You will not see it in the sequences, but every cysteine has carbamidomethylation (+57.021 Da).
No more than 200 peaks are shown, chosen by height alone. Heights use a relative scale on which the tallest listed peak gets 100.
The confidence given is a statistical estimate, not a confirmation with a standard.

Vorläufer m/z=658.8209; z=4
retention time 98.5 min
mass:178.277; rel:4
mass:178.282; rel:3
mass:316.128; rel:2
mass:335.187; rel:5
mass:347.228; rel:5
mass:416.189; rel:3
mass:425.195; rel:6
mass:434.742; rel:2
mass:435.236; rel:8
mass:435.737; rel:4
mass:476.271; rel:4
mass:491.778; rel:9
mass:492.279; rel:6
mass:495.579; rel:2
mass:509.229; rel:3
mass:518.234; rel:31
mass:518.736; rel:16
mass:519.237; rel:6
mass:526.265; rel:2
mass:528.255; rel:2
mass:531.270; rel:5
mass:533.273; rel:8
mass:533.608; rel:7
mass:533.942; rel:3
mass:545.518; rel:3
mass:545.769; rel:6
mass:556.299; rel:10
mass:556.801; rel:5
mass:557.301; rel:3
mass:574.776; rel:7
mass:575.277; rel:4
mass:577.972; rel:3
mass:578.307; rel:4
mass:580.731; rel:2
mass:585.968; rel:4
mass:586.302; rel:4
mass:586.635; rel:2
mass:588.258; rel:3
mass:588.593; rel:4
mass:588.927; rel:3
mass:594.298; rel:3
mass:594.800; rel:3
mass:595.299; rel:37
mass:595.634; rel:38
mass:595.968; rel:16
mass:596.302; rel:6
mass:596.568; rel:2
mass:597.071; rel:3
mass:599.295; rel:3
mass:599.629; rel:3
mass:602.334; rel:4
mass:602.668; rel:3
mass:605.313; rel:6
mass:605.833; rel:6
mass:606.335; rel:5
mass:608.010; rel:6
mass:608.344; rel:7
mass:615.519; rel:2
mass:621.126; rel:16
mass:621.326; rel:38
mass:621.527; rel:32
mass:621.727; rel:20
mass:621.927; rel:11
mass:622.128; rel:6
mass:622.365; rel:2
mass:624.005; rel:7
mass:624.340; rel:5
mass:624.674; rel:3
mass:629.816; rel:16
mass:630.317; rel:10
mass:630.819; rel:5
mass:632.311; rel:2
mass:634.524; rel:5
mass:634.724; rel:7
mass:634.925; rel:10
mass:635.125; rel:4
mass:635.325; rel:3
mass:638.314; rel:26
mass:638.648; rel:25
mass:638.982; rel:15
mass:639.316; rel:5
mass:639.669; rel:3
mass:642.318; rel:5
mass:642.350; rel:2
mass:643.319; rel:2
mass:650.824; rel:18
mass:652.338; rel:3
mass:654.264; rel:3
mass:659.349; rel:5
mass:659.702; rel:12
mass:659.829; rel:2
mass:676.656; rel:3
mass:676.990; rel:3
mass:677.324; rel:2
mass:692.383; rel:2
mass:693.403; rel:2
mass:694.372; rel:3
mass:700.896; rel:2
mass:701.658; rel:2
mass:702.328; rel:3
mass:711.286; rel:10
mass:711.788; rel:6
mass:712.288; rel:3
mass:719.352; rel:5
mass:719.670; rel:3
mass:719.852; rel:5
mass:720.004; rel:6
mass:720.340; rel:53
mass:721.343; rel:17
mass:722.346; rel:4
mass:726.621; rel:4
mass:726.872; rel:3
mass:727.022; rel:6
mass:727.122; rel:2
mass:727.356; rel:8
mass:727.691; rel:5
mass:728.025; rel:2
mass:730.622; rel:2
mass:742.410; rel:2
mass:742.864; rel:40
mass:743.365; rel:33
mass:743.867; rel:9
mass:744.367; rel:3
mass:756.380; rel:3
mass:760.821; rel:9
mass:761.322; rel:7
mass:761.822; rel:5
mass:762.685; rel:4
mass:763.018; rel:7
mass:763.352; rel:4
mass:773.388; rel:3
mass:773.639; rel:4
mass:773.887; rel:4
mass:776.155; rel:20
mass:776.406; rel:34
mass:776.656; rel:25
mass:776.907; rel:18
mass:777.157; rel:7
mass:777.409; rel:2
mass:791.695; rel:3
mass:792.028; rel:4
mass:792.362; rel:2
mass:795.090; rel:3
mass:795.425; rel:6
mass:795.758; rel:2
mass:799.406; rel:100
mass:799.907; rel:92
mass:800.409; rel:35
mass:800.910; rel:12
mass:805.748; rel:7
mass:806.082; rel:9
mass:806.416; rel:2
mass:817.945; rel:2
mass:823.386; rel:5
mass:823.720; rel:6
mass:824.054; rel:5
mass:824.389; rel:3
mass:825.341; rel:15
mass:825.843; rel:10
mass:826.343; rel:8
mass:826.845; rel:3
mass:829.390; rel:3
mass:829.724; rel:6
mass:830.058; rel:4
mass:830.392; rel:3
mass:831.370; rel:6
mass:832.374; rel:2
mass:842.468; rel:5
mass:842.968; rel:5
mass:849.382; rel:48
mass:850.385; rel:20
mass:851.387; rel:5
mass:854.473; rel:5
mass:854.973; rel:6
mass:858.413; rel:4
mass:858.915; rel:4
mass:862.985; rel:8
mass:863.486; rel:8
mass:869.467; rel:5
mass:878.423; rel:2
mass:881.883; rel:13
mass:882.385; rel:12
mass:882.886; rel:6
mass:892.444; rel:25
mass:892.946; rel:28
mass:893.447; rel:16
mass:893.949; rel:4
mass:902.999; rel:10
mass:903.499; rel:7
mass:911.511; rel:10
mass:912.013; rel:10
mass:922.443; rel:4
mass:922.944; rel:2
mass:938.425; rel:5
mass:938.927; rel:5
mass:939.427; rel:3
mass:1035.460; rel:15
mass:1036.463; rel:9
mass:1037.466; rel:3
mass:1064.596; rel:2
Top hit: RLEDQFQNRAPELWEDEESLK
Reliability: 99%
Precursor error: -0.8 ppm | Bond coverage: 14 of 20 | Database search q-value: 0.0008 | From protein: Receptor-type tyrosine-protein phosphatase N2 (Ptprn2, P80560) | Location: 455-475 | Organism: Mus musculus | Neutral mass: 2631.254 Da | Residues the ladder does not order: R1-Q5, N8-R9, P11-E12
Fragment assignments: 347.228 [y3], 476.271 [y4], 605.313 [y5], 720.340 [y6], 849.382 [y7], 425.195 [y7^2], 1035.460 [y8], 518.234 [y8^2], 574.776 [y9^2], 858.413 [y14^2], 922.443 [y15^2], 642.318 [b5], 594.298 [b9^2], 629.816 [b10^2], 742.864 [b12^2], 495.579 [b12^3], 799.406 [b13^2], 533.273 [b13^3], 892.444 [b14^2], 595.299 [b14^3], 638.314 [b15^3], 676.656 [b16^3], 719.670 [b17^3], 762.685 [b18^3], 791.695 [b19^3], 829.390 [b20^3], 702.328 [y6-H2O], 831.370 [y7-H2O], 416.189 [y7-H2O^2], 509.229 [y8-H2O^2], 316.128 [int(WE)], 526.265 [int(PELW)], 518.736 [y8^2 13C], 519.237 [y8^2 13C2], 533.608 [b13^3 13C], 533.942 [b13^3 13C2], 575.277 [y9^2 13C], 594.800 [b9^2 13C], 595.634 [b14^3 13C], 595.968 [b14^3 13C2], 596.302 [b14^3 13C3], 630.317 [b10^2 13C], 630.819 [b10^2 13C2], 638.648 [b15^3 13C], 638.982 [b15^3 13C2], 639.316 [b15^3 13C3], 643.319 [b5 13C], 676.990 [b16^3 13C], 677.324 [b16^3 13C2], 720.004 [b17^3 13C], 721.343 [y6 13C], 722.346 [y6 13C2], 743.365 [b12^2 13C], 743.867 [b12^2 13C2], 744.367 [b12^2 13C3], 763.018 [b18^3 13C], 763.352 [b18^3 13C2], 792.028 [b19^3 13C], 792.362 [b19^3 13C2], 799.907 [b13^2 13C], 800.409 [b13^2 13C2], 800.910 [b13^2 13C3], 829.724 [b20^3 13C], 830.058 [b20^3 13C2], 830.392 [b20^3 13C3], 832.374 [y7-H2O 13C], 850.385 [y7 13C], 851.387 [y7 13C2], 858.915 [y14^2 13C], 892.946 [b14^2 13C], 893.447 [b14^2 13C2], 893.949 [b14^2 13C3], 922.944 [y15^2 13C], 1036.463 [y8 13C], 1037.466 [y8 13C2]

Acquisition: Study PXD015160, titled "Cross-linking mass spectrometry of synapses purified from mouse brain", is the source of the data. Sample species: Mus musculus. Sample conditions: material: hippocampal synaptosomes; treatment: DSSO cross-linking. Digestion was done with trypsin. Instrument: LTQ Orbitrap; fragmentation: CID.